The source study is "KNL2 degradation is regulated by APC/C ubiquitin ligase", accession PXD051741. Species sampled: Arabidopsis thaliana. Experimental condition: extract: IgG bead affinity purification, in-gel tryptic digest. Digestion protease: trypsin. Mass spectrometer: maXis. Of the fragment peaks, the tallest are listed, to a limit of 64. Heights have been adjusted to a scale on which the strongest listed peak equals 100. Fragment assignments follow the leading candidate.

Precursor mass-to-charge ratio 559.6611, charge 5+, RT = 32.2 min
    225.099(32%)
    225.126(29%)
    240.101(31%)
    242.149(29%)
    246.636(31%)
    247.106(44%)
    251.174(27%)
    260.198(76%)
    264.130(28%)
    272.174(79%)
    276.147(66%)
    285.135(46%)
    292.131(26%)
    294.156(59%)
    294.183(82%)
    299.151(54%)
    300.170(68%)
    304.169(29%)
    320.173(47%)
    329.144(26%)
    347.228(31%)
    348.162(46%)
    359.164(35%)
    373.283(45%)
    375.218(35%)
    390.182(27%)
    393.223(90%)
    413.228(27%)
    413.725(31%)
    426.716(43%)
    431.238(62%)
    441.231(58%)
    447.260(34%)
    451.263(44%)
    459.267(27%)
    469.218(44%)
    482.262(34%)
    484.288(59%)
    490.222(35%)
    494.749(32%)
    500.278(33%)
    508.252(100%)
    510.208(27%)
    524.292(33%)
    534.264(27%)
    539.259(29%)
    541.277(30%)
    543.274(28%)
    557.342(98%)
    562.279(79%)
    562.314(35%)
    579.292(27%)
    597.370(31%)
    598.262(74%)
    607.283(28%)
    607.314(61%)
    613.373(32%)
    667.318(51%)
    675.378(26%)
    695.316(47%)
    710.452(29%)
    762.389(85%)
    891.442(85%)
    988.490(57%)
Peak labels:
- 393.223: y3
- 508.252: y4
- 607.314: y5
- 304.169: y5 2+
- 294.156: b3
- 579.292: y10-NH3 2+
- 276.147: b3-H2O
Leading candidate: GVHPPAGDYC[Carbamidomethyl]SHADRDHTTLVDAFR - weak
Observed mass: 2793.269 Da
Probable co-eluting peptide: MPESLMHFK (2+, m/z 560.27): y2 294.183, y3 431.238, y4 562.279, y7 891.442, y8 988.490